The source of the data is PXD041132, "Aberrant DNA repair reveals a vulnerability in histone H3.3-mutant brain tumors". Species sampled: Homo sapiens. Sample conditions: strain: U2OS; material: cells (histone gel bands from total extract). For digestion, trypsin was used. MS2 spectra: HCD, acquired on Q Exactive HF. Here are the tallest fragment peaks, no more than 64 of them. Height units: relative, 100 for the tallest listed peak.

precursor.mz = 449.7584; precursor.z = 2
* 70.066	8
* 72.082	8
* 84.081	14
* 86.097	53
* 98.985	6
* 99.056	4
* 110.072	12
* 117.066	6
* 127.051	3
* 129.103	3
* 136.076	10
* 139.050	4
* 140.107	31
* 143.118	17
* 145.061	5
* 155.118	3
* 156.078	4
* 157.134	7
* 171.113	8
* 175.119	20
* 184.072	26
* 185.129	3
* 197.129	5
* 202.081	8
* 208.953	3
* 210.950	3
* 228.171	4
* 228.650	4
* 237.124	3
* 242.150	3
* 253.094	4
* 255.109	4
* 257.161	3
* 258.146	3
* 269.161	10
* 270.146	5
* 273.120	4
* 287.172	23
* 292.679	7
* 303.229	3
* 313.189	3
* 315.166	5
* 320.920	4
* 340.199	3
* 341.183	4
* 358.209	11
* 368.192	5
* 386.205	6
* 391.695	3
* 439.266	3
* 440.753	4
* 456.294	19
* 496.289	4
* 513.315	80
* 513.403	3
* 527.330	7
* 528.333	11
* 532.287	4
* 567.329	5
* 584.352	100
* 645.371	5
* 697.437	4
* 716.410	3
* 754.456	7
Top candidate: GSGLAGPK[Propionyl]R - strong
Error: -1.1 ppm; Cleavages seen: 6 of 8; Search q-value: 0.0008; Protein match: Actin-binding protein WASF2 (WASF2, Q9Y6W5); Species: Homo sapiens; Stretches of unproven order: G1-S2, P7-K8
Ion assignments:
- imm P, 70.066
- imm L/I, 86.097
- a2, 117.066
- b2-18, 127.051
- internal GL-28, 143.118
- b2, 145.061
- internal LA-28, 157.134
- internal GL, 171.113
- y1, 175.119
- b3-18, 184.072
- internal LA, 185.129
- b3, 202.081
- internal GLA, 242.150
- y4^2+, 257.161
- internal SGL, 258.146
- a4, 287.172
- y5^2+, 292.679
- b4, 315.166
- a5, 358.209
- b5-18, 368.192
- b5, 386.205
- y3-17, 439.266
- prec-18^2+, 440.753
- y3, 456.294
- y4-17, 496.289
- y4, 513.315
- y5-17, 567.329
- y5, 584.352
- y6, 697.437
- y7, 754.456